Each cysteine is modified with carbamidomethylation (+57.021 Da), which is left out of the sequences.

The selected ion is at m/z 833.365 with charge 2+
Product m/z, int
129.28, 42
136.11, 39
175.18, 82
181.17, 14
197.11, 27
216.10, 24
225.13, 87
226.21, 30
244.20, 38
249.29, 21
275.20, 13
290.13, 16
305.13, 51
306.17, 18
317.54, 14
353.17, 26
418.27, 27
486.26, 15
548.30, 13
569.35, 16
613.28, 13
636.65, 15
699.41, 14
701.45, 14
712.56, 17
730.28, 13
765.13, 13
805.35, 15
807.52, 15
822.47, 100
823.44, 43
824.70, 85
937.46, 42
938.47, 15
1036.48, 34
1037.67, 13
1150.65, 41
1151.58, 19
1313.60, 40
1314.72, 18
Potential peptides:
  HSQYNVDGSMEKDR: 99%
Molecular formula: C67H104N22O26S | Bonds covered: 10 of 13 | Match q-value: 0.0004 | Species: Rattus norvegicus | Neutral mass: 1664.715 Da | Residues the ladder does not order: G8-E11
Peak assignments: 175.18 y1 +R, 290.13 y2 +D, 418.27 y3 +K, 822.47 y7, 937.46 y8 +D, 1036.48 y9 +V, 1150.65 y10 +N, 1313.60 y11 +Y, 765.13 y13++ +SQ, 225.13 b2 +HS, 353.17 b3 +Q, 805.35 y7-NH3, 613.28 b5-NH3, 197.11 a2, 701.45 a6, 824.70 precursor-H2O++, 136.11 immonium Y, 823.44 y7 13C, 938.47 y8 13C, 1037.67 y9 13C, 1151.58 y10 13C, 1314.72 y11 13C

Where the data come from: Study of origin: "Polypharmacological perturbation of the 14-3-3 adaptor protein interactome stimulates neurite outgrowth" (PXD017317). The sample material stems from Rattus norvegicus. The protease here was trypsin. Spectra from Orbitrap Fusion. Fragment tolerance: 0.5 m/z.